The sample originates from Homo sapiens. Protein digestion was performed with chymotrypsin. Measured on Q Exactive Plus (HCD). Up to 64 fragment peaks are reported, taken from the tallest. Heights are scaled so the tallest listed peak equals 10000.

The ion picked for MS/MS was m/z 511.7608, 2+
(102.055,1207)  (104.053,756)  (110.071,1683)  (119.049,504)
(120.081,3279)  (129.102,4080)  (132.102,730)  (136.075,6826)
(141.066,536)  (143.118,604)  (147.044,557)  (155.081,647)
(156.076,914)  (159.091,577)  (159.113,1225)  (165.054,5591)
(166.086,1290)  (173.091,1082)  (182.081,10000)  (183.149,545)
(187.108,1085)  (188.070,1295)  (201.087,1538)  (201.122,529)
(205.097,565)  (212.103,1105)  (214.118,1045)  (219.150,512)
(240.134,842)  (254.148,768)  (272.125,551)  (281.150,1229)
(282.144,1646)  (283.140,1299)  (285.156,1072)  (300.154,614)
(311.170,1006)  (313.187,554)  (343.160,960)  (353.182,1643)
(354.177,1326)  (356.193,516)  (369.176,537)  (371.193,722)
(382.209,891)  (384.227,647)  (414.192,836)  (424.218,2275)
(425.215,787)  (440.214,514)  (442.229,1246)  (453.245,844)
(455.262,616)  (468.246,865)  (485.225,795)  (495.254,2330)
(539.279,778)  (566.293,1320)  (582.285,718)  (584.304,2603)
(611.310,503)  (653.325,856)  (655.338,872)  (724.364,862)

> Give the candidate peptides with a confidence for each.
EAVAAAAASVY, 99%

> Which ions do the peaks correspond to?
mz,ion
102.06,a1+
136.08,immonium Y
159.11,int(SV-CO)
173.09,a2+
182.08,y1+
187.11,int(SV)
201.09,b2+
214.12,int(AAA)
281.15,y2+
282.14,b3-H2O+
285.16,int(AAAA)
300.15,b3+
313.19,int(AVAA)
353.18,b4-H2O+
371.19,b4+
424.22,b5-H2O+
442.23,b5+
495.25,b6-H2O+
566.29,b7-H2O+
584.30,b7+
655.34,b8+
724.36,b9-H2O+